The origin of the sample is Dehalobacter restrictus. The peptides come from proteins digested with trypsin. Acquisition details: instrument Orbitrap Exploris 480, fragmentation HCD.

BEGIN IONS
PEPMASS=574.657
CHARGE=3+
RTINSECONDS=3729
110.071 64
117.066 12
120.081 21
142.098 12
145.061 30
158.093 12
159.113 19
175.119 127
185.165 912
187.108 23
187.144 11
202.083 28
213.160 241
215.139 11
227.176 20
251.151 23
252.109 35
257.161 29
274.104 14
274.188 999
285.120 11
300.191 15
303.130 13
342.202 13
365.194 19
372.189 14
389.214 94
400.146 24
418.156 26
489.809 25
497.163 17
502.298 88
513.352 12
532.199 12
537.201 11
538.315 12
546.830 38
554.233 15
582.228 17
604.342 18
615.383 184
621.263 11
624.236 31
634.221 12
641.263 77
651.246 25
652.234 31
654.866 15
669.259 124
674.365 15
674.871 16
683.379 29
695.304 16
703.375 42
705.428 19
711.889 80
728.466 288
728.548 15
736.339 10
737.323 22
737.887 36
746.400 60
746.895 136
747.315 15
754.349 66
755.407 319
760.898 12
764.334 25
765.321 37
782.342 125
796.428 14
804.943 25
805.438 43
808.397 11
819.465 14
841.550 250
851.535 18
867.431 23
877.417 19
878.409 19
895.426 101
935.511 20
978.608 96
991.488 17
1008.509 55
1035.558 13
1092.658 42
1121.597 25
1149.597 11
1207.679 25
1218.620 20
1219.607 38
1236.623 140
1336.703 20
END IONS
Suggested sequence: LVSGGTDNHLLLLDVR
Reliability: 50%
Runners-up: LVSGGTDNHLILIDVR (prob. 50%)
Mass alone cannot separate the I and L versions.
Precursor neutral mass: 1720.949 Da
Peaks accounted for for the first candidate:
mz,ion
175.12,y1+
274.19,y2+
389.21,y3+
502.30,y4+
615.38,y5+
728.47,y6+
841.55,y7+
978.61,y8+
489.81,y8++
1092.66,y9+
546.83,y9++
1207.68,y10+
604.34,y10++
654.87,y11++
683.38,y12++
711.89,y13++
755.41,y14++
804.94,y15++
213.16,b2+
300.19,b3+
158.09,y1-NH3+
257.16,y2-NH3+
372.19,y3-NH3+
538.32,y9-NH3++
674.87,y12-NH3++
703.38,y13-NH3++
746.40,y14-H2O++
746.90,y14-NH3++
796.43,y15-NH3++
185.17,a2+
117.07,internal SG-CO
145.06,internal SG
159.11,internal VS-CO
187.11,internal VS
202.08,internal SGG
227.18,internal LL
251.15,internal HL
252.11,internal NH
274.10,internal GTD
303.13,internal SGGT
342.20,internal LLD
365.19,internal NHL
110.07,Imm-H
805.44,y15++ isotope